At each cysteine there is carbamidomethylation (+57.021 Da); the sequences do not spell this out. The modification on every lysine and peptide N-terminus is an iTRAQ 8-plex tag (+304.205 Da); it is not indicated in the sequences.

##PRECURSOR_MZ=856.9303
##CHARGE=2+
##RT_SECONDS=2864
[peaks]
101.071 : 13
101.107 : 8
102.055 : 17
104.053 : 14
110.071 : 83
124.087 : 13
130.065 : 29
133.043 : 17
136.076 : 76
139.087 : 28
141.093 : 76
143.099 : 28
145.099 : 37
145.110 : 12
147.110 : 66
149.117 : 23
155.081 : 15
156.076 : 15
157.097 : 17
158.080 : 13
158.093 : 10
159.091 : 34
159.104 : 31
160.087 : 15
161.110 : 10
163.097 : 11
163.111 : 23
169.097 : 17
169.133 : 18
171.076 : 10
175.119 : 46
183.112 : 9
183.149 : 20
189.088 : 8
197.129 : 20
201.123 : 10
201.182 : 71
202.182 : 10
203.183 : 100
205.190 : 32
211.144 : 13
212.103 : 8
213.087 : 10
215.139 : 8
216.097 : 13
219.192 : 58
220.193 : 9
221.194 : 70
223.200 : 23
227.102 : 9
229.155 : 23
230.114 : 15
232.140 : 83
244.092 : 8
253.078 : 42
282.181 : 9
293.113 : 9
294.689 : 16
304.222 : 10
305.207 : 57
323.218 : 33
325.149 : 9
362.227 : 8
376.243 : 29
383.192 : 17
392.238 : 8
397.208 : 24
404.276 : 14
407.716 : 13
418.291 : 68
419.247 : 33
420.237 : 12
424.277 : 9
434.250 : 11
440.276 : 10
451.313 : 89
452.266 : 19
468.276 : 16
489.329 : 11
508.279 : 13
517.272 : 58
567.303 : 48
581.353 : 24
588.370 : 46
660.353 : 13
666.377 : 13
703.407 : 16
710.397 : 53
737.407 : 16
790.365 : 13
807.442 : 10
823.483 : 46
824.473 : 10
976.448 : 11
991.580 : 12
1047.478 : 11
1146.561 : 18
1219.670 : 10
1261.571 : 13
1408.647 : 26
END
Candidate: FDVAWSADGIDGR
Est. probability: 0.90
Mods: only the fixed ones
Theoretical neutral mass: 1711.8473 Da
Precursor mass error: -0.7 ppm
Intensity explained: 15%
Bonds covered: 8 of 12
Source protein: Putative di-N-acetylchitobiase-like isoform X1 (C7M84_022417, A0A423U6L8)
Location: 54-66
Organism: Penaeus vannamei
Measured neutral mass: 1711.846 Da
Stretches of unproven order: S6-D8, G9-D11
Fragment ions:
232.140	y2
517.272	y5
567.303	b2
175.119	y1
159.091	Imm-W
1146.561	y11
737.407	b4
1261.571	y12
790.365	y8
666.377	b3
976.448	y9
1047.478	y10
158.093	y1-NH3

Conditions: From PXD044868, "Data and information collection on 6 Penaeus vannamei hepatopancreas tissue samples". organism=Penaeus vannamei. Experimental condition: material: hepatopancreas; treatment: white spot syndrome virus infection; time: 12 h post infection. Enzyme used for proteolysis: trypsin. These spectra were measured on Q Exactive HF.